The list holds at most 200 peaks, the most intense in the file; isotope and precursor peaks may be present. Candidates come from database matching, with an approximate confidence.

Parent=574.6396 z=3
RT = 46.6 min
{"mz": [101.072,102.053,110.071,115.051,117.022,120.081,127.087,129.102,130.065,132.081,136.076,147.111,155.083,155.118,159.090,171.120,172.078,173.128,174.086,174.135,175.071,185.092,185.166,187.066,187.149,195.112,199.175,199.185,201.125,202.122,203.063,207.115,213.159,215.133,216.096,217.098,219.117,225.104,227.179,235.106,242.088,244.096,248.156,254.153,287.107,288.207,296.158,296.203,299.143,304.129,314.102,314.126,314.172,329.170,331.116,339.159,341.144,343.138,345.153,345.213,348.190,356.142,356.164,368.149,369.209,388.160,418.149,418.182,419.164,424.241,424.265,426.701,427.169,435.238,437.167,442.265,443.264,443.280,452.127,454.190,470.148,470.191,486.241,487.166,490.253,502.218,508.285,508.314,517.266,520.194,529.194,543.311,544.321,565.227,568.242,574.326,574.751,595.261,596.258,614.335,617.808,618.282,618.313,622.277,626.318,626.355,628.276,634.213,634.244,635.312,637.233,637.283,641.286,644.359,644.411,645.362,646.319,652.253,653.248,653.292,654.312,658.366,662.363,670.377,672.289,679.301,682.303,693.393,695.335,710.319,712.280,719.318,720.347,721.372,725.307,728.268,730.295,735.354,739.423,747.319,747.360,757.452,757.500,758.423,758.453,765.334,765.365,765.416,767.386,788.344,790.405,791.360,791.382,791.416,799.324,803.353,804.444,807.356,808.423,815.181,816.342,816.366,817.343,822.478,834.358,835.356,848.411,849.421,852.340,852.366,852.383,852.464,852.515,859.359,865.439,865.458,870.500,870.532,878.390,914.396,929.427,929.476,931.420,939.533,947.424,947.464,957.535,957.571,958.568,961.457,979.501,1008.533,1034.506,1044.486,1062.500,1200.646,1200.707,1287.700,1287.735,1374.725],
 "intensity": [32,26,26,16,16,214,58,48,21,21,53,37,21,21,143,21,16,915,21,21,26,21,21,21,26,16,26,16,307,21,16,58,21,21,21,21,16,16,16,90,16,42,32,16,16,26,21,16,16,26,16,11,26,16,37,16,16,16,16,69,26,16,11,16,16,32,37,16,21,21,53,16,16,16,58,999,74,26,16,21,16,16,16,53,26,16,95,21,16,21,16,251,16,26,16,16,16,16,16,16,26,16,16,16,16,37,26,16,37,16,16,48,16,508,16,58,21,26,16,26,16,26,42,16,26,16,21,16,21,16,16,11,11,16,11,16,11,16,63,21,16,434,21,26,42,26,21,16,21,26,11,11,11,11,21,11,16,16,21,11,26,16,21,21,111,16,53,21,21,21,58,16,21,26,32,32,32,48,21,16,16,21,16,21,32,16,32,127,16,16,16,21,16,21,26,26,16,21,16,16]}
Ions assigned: y1 (147.111), y2 (248.156), y3 (345.213), y4 (442.265), y5 (543.311), y6 (644.359), y7 (757.452), y8 (870.532), y9 (957.571), y11 (1200.646), y12 (1287.700), y13 (1374.725), b2 (201.125), b3 (348.190), b6 (637.283), b7 (765.334), b8 (852.366), y1-H2O (129.102), y6-H2O (626.355), y6-NH3++ (314.172), y7-H2O (739.423), y8-H2O (852.515), y9-H2O (939.533), b7-H2O (747.319), b8-H2O (834.358), a2 (173.128), SS internal (175.071), PP internal (195.112), QS internal (216.096), FS-H2O internal (217.098), FS internal (235.106), TPP internal (296.158), FSSD internal (437.167), immonium F (120.081), y4 isotope (443.264), y6 isotope (645.362), y7 isotope (758.453), b8-H2O isotope (835.356), y9 isotope (958.568)
Possible identities:
1. SIFSSDQSLLTTPPTK, 0.99
Elemental formula: C76H124N18O27
Intensity explained: 58%
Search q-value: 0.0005
Order taken from the database: S1-I2

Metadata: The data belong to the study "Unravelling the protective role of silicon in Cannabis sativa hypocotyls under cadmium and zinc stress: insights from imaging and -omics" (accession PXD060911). Biological source: Cannabis sativa. Peptides were produced with trypsin as the protease. Mass spectrometer TripleTOF 6600, fragmentation CID.